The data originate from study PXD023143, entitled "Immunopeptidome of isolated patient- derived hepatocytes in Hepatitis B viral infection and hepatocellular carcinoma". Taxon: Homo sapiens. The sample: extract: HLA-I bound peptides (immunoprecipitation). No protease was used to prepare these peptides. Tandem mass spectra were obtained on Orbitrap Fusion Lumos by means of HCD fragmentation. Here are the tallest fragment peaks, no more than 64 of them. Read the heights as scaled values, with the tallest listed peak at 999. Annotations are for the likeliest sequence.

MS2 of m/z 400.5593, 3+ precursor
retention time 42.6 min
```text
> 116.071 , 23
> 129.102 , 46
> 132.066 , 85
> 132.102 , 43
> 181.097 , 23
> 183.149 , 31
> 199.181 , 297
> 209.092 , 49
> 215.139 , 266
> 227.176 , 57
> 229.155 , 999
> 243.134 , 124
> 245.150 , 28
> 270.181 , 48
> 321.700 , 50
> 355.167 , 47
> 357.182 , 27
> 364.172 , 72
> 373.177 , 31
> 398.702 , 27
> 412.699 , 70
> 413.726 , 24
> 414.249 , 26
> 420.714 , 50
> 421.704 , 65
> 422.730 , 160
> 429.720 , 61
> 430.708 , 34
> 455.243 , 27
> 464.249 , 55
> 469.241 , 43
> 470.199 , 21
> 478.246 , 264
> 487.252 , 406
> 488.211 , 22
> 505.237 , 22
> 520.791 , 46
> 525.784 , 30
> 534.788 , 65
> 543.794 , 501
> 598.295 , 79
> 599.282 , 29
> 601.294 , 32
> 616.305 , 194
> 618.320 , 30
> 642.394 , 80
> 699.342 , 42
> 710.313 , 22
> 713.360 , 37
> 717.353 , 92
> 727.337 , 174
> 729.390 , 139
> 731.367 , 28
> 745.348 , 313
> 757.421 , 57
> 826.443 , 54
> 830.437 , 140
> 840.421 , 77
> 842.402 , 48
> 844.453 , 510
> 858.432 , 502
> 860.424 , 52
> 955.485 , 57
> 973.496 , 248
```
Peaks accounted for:
132.102: y1
229.155: y2
642.394: y5
321.700: y5²⁺
757.421: y6
844.453: y7
422.730: y7²⁺
973.496: y8
487.252: y8²⁺
543.794: y9²⁺
227.176: b2
534.788: b9²⁺
826.443: y7-H2O
413.726: y7-H2O²⁺
955.485: y8-H2O
478.246: y8-H2O²⁺
525.784: b9-H2O²⁺
199.181: a2
215.139: LE-CO internal
243.134: LE internal
414.249: RKE internal
488.211: ESDR internal
Candidate: ILESDRKEPL
Assignment confidence: 99%
Modified residues: none
Monoisotopic mass: 1198.6558 Da
Error: +0.3 ppm
Intensity explained: 59%
Bond coverage: 7 of 9
Precursor neutral mass: 1198.656 Da
Order taken from the database: R6-E8